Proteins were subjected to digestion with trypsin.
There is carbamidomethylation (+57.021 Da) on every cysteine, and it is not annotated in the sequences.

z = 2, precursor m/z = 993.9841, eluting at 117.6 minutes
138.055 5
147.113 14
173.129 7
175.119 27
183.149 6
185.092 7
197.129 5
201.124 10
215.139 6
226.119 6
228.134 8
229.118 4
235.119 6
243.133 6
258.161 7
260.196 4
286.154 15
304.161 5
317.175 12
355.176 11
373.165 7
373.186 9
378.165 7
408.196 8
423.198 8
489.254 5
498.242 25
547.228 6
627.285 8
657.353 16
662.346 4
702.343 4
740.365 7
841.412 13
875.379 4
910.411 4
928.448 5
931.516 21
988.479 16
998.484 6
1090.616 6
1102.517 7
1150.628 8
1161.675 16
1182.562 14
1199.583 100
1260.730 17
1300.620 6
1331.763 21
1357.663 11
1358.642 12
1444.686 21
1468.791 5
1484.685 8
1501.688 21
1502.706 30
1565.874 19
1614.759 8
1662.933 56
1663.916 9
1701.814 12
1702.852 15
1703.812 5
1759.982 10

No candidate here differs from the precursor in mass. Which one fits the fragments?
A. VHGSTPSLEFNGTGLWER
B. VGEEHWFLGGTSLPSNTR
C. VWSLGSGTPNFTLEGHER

(C)
Matched b and y ion counts: 2 for A, 4 for B and 17 for C.

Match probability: 0.99
Assignments: 173.129 int SL-CO; 175.119 y1+; 197.129 int TL-H2O; 201.124 int SL; 215.139 int TL; 243.133 int LE; 258.161 a2+; 286.154 b2+; 304.161 y2+; 355.176 b3-H2O+; 373.186 b3+; 498.242 y4+; 627.285 y5+; 702.343 int PNFTLE; 740.365 y6+; 841.412 y7+; 988.479 y8+; 1102.517 y9+; 1182.562 y10-NH3+; 1199.583 y10+; 1300.620 y11+; 1357.663 y12+; 1444.686 y13+; 1484.685 y14-NH3+; 1501.688 y14+; 1614.759 y15+; 1701.814 y16+